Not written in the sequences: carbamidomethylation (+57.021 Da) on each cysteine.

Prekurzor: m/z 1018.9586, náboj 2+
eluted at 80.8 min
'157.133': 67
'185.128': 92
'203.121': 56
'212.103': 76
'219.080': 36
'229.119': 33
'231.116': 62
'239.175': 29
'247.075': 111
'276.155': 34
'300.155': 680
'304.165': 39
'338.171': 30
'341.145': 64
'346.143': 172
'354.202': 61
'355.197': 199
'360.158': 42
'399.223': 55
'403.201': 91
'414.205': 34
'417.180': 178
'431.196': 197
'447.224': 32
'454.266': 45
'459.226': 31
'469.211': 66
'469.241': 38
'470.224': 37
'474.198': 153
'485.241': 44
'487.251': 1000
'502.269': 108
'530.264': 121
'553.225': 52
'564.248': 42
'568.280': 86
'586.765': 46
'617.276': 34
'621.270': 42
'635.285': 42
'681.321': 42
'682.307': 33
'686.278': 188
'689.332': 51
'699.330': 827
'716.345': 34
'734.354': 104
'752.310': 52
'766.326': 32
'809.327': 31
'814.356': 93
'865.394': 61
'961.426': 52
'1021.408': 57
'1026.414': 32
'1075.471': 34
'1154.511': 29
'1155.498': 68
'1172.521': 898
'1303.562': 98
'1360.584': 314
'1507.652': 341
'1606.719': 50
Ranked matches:
#1 ALDMVFGMPNFDPDPNEK (high, 99%)
PTMs: none
Explained intensity: 84%
Backbone bonds with an ion: 13 of 17
Stretches of unproven order: A1-L2, P13-D14, P15-N16, E17-K18
Peak annotations:
'157.133': 67 a2
'185.128': 92 b2
'203.121': 56 int. MV-CO
'212.103': 76 int. PN
'219.080': 36 int. DM-CO
'229.119': 33 int. LD
'231.116': 62 int. MV
'239.175': 29 ?
'247.075': 111 int. DM
'276.155': 34 y2
'300.155': 680 b3
'304.165': 39 int. VFG
'338.171': 30 ?
'341.145': 64 int. PNE
'346.143': 172 int. DMV
'354.202': 61 ?
'355.197': 199 ?
'360.158': 42 int. LDM
'399.223': 55 ?
'403.201': 91 a4
'414.205': 34 ?
'417.180': 178 ?
'431.196': 197 b4
'447.224': 32 ?
'454.266': 45 ?
'459.226': 31 int. LDMV
'469.211': 66 ?
'469.241': 38 y4-H2O
'470.224': 37 y4-NH3
'474.198': 153 int. PNFD
'485.241': 44 ?
'487.251': 1000 y4
'502.269': 108 a5
'530.264': 121 b5
'553.225': 52 int. PDPNE
'564.248': 42 ?
'568.280': 86 ?
'586.765': 46 y10 2+
'617.276': 34 ?
'621.270': 42 ?
'635.285': 42 ?
'681.321': 42 y6-H2O
'682.307': 33 y6-NH3
'686.278': 188 int. PNFDPD
'689.332': 51 ?
'699.330': 827 y6
'716.345': 34 b7-H2O
'734.354': 104 b7
'752.310': 52 ?
'766.326': 32 ?
'809.327': 31 ?
'814.356': 93 y7
'865.394': 61 b8
'961.426': 52 y8
'1021.408': 57 ?
'1026.414': 32 ?
'1075.471': 34 y9
'1154.511': 29 y10-H2O
'1155.498': 68 y10-NH3
'1172.521': 898 y10
'1303.562': 98 y11
'1360.584': 314 y12
'1507.652': 341 y13
'1606.719': 50 y14

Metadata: The sample was sourced from Porites lobata. Coral host S9 fraction in 6 M urea, centrifuged to remove zooxanthellae; reduced, alkylated, trypsin-digested; nanoLC C18 (5-35% acetonitrile, 90 min) on Q Exactive, top-20 DDA, triplicate injections, QC every 5th injection. The sample: material: coral fragment; extract: host S9 post-mitochondrial protein fraction, tryptic digest. Digestion was done with trypsin. Spectra were acquired by HCD fragmentation; the instrument was Q Exactive.